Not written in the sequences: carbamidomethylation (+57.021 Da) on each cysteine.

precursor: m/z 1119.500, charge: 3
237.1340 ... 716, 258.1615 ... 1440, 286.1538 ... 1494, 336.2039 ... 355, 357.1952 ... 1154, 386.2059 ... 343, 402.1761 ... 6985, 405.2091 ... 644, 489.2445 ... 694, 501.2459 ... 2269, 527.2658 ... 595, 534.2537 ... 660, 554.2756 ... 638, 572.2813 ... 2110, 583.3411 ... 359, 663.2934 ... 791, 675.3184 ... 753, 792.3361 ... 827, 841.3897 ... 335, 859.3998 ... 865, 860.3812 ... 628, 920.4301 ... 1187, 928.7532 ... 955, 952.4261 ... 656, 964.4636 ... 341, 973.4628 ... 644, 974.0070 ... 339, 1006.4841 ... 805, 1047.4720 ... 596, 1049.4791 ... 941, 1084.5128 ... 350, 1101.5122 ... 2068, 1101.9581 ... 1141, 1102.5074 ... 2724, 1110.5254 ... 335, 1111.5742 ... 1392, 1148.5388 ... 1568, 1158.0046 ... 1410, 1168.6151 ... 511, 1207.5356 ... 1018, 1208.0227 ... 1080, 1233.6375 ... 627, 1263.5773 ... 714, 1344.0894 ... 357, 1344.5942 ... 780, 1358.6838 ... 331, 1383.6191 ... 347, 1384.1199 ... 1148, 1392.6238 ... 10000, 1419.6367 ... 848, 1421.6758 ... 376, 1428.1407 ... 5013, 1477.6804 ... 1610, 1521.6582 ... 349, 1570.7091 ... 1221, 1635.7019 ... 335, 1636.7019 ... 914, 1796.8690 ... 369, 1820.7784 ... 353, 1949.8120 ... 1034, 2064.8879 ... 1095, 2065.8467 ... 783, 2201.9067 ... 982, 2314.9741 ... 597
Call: SQWVAPSSVVLHDEGQNEEDVEKEEETER isolated at M+1 - 90%
Modifications: none | Calculated monoisotopic mass: 3354.5124 Da | Protein: Exosome complex exonuclease RRP44 (DIS3, Q9Y2L1) | Location: 300-328 | Residues the ladder does not order: S1-Q2, S7-V9, H12-D13, G15-Q16, T27-R29
Annotated peaks: 286.1538: y2-H2O, 357.1952: WVA internal, 402.1761: b3, 405.2091: y3, 501.2459: b4, 534.2537: y4, 554.2756: b5-H2O, 572.2813: b5, 583.3411: PSSVVL internal, 663.2934: y5, 792.3361: y6, 920.4301: y7, 973.4628: b18-H2O++, 1049.4791: y8, 1148.5388: y9, 1158.0046: y19++, 1207.5356: y20++, 1263.5773: y10, 1344.0894: y23++, 1344.5942: y23++ iso1, 1383.6191: y24-H2O++, 1384.1199: y24-NH3++, 1392.6238: y11, 1419.6367: y25-NH3++, 1428.1407: y25++, 1477.6804: y26++, 1521.6582: y12, 1570.7091: y27++, 1635.7019: y13, 1636.7019: y13 iso1, 1820.7784: y15, 1949.8120: y16, 2201.9067: y18, 2314.9741: y19

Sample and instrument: Taxon: Homo sapiens. Sample details: strain: OVISE; material: cultured cells; genotype: ARID1A mutant with tet-inducible wild-type ARID1A; treatment: doxycycline (ARID1A induction); dose: 1 µg/ml; time: 96 h; medium: RPMI 1640 with 10% fetal calf serum. Digestion of the proteins employed trypsin. The fragmentation method was HCD.